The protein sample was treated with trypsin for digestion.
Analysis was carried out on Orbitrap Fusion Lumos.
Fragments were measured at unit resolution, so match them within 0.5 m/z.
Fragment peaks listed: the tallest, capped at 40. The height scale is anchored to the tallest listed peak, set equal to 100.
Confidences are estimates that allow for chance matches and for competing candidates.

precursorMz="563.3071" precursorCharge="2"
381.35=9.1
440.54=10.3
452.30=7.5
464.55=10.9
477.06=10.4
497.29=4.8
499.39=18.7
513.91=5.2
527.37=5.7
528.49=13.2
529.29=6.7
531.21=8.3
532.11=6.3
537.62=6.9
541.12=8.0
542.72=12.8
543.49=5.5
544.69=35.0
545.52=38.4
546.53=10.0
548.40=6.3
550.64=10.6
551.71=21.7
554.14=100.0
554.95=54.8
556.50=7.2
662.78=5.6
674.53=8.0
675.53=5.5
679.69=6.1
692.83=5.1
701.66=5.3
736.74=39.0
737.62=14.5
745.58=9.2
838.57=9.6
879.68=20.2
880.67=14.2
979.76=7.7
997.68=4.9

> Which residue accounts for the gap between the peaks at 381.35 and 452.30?
Measured gap 70.95 versus residue mass 71.04: a match to alanine (A).

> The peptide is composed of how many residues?
Peptide length = 10 residues.

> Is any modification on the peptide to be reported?
No, none to report.

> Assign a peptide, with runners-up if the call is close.
#1 FVAEQVAPHK: 99%

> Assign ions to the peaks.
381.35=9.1 y3
440.54=10.3 y8^2+
452.30=7.5 y4
464.55=10.9 ?
477.06=10.4 ?
497.29=4.8 ?
499.39=18.7 ?
513.91=5.2 ?
527.37=5.7 ?
528.49=13.2 ?
529.29=6.7 ?
531.21=8.3 ?
532.11=6.3 ?
537.62=6.9 ?
541.12=8.0 ?
542.72=12.8 ?
543.49=5.5 ?
544.69=35.0 ?
545.52=38.4 ?
546.53=10.0 ?
548.40=6.3 ?
550.64=10.6 ?
551.71=21.7 ?
554.14=100.0 parent-18^2+
554.95=54.8 ?
556.50=7.2 ?
662.78=5.6 ?
674.53=8.0 b6
675.53=5.5 ?
679.69=6.1 y6
692.83=5.1 ?
701.66=5.3 ?
736.74=39.0 ?
737.62=14.5 ?
745.58=9.2 b7
838.57=9.6 ?
879.68=20.2 y8
880.67=14.2 y8 isotope
979.76=7.7 b9
997.68=4.9 ?

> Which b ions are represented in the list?
b6, b7 and b9.

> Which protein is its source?
4-coumarate--CoA ligase (SELMODRAFT_182368, D8SSW4), residues 497 to 506 (shared; other genes: 1).

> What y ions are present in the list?
y3, y4, y6 and y8.

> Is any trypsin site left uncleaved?
No.